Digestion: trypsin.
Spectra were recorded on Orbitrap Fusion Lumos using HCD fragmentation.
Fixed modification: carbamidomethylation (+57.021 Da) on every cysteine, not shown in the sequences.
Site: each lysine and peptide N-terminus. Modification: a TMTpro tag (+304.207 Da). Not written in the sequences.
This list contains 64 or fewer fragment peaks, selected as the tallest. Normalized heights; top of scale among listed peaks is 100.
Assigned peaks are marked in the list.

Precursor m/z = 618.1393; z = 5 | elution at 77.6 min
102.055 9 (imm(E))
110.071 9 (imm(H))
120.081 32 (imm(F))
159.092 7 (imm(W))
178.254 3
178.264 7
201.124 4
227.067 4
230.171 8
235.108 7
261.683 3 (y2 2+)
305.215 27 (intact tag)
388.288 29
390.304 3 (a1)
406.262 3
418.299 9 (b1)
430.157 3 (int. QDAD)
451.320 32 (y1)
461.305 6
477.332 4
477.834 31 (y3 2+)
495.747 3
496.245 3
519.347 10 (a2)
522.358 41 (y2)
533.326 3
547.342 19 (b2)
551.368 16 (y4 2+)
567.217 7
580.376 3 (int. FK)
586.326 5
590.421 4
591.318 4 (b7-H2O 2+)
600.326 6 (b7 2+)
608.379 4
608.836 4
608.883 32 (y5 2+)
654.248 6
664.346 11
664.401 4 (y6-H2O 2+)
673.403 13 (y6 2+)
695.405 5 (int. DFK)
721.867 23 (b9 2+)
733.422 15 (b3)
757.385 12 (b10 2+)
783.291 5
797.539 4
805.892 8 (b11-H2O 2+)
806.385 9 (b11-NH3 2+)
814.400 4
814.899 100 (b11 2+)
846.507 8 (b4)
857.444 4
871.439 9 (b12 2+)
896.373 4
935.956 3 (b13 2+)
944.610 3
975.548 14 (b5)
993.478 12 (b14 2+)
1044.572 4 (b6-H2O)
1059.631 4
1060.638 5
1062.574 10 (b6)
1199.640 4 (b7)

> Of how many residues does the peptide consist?
Its length is 18 residues.

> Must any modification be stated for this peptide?
None.

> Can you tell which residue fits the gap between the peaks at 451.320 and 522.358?
A residue mass of 71.037, that of alanine (A), matches the observed gap of 71.038.

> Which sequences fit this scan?
IEWLESHQDADIEDFKAK (high)

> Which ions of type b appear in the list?
b1, b2, b3, b4, b5, b6, b7, b9, b10, b11, b12, b13 and b14.

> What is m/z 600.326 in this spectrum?
mz=600.326; ion=b7 2+; description=the first 7 residues (IEWLESH), charge 2+

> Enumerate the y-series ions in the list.
y1, y2, y3, y4, y5 and y6.

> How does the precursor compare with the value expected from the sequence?
Calculation gives m/z 618.1381, hence an error of +1.9 ppm.